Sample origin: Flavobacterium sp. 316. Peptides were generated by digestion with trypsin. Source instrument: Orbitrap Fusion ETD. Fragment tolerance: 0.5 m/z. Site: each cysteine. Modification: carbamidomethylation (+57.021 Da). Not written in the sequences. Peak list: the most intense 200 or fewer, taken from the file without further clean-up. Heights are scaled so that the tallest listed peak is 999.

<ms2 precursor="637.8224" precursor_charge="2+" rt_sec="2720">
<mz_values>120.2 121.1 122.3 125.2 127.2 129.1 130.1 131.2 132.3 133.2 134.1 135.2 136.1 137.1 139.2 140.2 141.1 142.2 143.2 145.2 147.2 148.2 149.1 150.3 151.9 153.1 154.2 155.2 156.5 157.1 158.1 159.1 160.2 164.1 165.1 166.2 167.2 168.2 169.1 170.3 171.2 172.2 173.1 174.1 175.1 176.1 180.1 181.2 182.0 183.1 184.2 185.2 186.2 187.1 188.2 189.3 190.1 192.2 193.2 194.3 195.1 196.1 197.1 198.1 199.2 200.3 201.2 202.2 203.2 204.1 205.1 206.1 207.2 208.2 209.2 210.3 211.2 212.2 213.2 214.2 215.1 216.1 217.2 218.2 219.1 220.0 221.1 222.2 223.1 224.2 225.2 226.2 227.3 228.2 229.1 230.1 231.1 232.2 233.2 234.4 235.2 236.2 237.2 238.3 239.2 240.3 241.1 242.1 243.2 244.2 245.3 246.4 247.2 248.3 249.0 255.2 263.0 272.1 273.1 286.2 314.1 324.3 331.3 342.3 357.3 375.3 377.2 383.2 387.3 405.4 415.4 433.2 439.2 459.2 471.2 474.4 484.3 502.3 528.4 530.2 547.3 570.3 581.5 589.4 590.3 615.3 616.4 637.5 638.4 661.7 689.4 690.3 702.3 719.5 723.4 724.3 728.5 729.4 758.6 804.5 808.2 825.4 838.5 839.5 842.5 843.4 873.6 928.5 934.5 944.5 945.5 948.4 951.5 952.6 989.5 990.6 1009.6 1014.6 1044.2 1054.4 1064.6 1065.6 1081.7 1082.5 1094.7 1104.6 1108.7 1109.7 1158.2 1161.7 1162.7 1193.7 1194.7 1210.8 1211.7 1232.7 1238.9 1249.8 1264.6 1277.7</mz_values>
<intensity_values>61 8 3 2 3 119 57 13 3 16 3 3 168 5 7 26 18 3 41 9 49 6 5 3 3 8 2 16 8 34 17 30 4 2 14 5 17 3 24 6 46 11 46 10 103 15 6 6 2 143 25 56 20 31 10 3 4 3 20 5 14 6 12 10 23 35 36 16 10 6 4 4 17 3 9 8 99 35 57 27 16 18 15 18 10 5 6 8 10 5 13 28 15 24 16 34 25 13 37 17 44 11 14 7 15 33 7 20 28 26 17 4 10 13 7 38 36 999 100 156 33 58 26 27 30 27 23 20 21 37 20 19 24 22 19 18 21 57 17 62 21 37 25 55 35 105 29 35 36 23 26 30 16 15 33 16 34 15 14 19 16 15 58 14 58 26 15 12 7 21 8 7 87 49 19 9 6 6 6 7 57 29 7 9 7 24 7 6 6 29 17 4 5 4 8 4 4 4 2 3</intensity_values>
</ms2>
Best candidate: LGDFNLEVDPR [high, 99%]
Modifications: none
Formula: C56H87N15O19
Precursor error: -0.0 ppm
Bond coverage: 9 of 10
Precursor neutral mass: 1273.630 Da
Residues the ladder does not order: E7-V8
Ions assigned: y1 175.1 | y2 272.1 | y3 387.3 | y5 615.3 | y6 728.5 | y7 842.5 | y9 1104.6 | y10 1161.7 | b2 171.2 | b3 286.2 | b5 547.3 | y1-H2O 157.1 | y2-NH3 255.2 | b5-NH3 530.2 | a2 143.2 | immonium F 120.2 | y5 M+1 616.4 | y6 M+1 729.4 | y7 M+1 843.4 | y10 M+1 1162.7